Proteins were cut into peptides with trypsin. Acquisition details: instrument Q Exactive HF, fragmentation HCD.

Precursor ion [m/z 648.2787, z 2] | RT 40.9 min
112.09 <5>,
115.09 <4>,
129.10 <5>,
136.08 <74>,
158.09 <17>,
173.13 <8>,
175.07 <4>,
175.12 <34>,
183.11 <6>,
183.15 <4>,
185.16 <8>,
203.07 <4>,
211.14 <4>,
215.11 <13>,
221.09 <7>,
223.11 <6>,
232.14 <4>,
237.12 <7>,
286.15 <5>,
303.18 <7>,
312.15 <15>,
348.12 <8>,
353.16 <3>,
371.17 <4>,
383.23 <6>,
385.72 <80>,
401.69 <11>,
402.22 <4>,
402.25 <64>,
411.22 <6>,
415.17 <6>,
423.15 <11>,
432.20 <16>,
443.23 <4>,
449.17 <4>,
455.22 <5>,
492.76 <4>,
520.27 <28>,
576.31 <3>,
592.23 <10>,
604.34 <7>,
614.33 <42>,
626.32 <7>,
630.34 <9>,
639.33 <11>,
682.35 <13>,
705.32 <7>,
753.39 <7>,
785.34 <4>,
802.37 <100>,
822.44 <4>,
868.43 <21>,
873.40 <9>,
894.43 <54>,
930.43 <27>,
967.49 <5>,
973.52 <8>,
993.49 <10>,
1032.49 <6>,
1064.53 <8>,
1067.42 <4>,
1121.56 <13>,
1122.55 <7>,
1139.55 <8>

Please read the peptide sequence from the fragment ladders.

The 2+ precursor at m/z 648.2787 corresponds to a neutral mass of 1294.543 Da.

y series, C-terminal residue first, counted from water plus a proton (19.018):
y1 175.12: +156.10 = R
y3 432.20: +257.08 = a mass that would fit C(+57.02) + P
y4 592.23: +160.03 = C(+57.02)
y5 705.32: +113.09 = L/I
y6 802.37: +97.05 = P
y7 873.40: +71.03 = A
y8 930.43: +57.03 = G
From the last y ion up to MH+: 365.12 = an unread stretch

b series from the N-terminal end, starting value H+ (1.007):
b2 203.07: +202.06 = a mass that would fit A + M, or D + S
b4 423.15: +220.08 = a mass that would fit G + Y

Given the precursor mass, the b ion at 203.07 and the y ion at 930.43 break bonds that are 163.06 apart: Y

That gives [202.06]YGAPLC[Carbamidomethyl][257.08]R; these steps do not settle the rest. L = Leu or Ile.

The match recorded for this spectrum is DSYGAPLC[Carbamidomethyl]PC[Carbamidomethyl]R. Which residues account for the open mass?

DS accounts for the 202.06 gap (calc. 202.059).
PC[Carbamidomethyl] accounts for the 257.08 gap (calc. 257.083).
Whole peptide: calculated 1294.543 Da, measured 1294.543.

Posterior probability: 99%
Matched peaks:
* 802.37 = y6+
* 136.08 = imm Y
* 175.12 = y1+
* 930.43 = y8+
* 158.09 = y1-NH3+
* 432.20 = y3+
* 401.69 = y6++
* 423.15 = b4+
* 592.23 = y4+
* 873.40 = y7+
* 348.12 = b3-H2O+
* 705.32 = y5+
* 415.17 = y3-NH3+
* 112.09 = imm R-NH3
* 371.17 = int PLC[Carbamidomethyl]
* 785.34 = y6-NH3+
* 175.07 = a2+
* 203.07 = b2+
* 353.16 = y5++